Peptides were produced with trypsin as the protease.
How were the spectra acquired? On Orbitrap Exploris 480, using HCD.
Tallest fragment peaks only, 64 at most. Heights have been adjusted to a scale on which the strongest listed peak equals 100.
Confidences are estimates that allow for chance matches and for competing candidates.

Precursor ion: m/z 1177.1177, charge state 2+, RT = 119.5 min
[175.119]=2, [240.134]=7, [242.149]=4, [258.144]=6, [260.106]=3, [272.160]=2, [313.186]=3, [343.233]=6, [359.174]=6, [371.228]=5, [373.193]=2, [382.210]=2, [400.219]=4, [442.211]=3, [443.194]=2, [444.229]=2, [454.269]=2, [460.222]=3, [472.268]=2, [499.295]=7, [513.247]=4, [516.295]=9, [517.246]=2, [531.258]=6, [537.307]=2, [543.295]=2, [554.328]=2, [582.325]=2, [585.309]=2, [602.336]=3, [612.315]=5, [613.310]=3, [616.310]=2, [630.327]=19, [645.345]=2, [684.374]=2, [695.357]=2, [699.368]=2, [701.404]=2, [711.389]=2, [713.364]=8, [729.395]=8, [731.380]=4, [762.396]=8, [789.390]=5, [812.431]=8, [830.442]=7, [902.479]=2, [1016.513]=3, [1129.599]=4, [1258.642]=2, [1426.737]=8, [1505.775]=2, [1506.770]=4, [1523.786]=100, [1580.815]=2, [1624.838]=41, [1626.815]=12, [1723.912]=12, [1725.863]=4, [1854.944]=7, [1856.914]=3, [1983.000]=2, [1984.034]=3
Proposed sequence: VSAIQMVTPPAELNLGSEPMLR
Confidence: confident
Not ruled out: n/a
Modifications: none | Elemental formula: C102H173N27O32S2 | Share of listed intensity explained: 78% | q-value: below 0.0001 | Order taken from the database: V1-A3, P10-A11, G16-E18, P19-L21
Ions assigned: y1 = 175.119, b3-18 = 240.134, int. IQ = 242.149, b3 = 258.144, int. QM = 260.106, int. SAI = 272.160, int. AIQ = 313.186, a4 = 343.233, int. QMV = 359.174, b4 = 371.228, int. SAIQ = 400.219, int. AIQM = 444.229, int. QMVT = 460.222, y4 = 516.295, a6 = 602.336, b6-18 = 612.315, b6 = 630.327, a7 = 701.404, b7-18 = 711.389, b7 = 729.395, y14^2+ = 762.396, y7 = 789.390, b8-18 = 812.431, b8 = 830.442, y8 = 902.479, y9 = 1016.513, y10 = 1129.599, y11 = 1258.642, y13 = 1426.737, y14-18 = 1505.775, y14-17 = 1506.770, y14 = 1523.786, y15 = 1624.838, y16 = 1723.912, y17 = 1854.944, y18 = 1983.000